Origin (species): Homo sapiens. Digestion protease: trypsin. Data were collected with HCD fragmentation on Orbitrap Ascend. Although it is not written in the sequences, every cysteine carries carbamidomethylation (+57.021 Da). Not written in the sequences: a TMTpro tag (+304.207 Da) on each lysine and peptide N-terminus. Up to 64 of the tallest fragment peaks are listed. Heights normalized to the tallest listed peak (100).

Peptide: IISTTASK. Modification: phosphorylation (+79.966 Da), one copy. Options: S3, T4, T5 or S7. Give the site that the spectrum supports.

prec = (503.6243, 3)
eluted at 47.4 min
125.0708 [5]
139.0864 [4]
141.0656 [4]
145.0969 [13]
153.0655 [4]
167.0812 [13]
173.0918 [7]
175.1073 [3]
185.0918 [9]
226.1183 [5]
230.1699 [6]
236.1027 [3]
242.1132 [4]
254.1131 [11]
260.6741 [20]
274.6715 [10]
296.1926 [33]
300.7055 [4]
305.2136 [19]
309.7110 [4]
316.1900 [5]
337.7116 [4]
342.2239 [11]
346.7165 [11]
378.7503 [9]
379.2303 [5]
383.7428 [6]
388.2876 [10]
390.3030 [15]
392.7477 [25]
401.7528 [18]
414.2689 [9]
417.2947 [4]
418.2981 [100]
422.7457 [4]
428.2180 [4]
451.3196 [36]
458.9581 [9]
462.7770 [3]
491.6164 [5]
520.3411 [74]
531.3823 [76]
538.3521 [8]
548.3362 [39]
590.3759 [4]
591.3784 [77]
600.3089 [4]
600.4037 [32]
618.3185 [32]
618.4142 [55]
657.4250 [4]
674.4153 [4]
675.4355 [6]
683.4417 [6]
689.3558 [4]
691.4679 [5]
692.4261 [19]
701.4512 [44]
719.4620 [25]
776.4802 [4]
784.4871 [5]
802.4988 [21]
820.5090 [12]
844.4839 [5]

The ion evidence from y2 at 618.3185, y3 at 689.3558 and b5 at 820.5090 matches a modified S7 and not a modification on T5. The ions y2 at 618.3185, b4 at 719.4620 and b5 at 820.5090 fit S7 and not T4. S7, not S3, is consistent with y2 at 618.3185, b3 at 618.4142 and b4 at 719.4620. It is on S7, making the peptide IISTTAS[Phospho]K.

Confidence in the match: near certain, 99%
Interpreted peaks: 145.0969 internal-TA-CO; 173.0918 internal-TA; 260.6741 y2-H3PO4 2+; 296.1926 y3-H3PO4 2+; 305.2136 intact tag; 346.7165 y4-H3PO4 2+; 390.3030 a1; 418.2981 b1; 451.3196 y1; 520.3411 y2-H3PO4; 531.3823 b2; 591.3784 y3-H3PO4; 600.3089 y2-H2O; 600.4037 b3-H2O; 618.3185 y2; 618.4142 b3; 689.3558 y3; 691.4679 a4; 692.4261 y4-H3PO4; 701.4512 b4-H2O; 719.4620 b4; 802.4988 b5-H2O; 820.5090 b5